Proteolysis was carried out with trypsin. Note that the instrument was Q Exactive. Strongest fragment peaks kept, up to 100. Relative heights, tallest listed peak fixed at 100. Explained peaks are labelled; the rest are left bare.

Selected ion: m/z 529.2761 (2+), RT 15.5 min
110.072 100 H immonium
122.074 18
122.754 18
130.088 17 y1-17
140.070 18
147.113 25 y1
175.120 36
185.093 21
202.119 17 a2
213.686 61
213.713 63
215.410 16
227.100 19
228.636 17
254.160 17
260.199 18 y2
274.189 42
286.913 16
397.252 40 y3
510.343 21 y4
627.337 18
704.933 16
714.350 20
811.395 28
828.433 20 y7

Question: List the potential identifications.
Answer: QTGC[Carbamidomethyl]TIHLK (firm)

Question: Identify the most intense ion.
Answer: The peak at m/z 110.072 is H immonium: the immonium ion of histidine.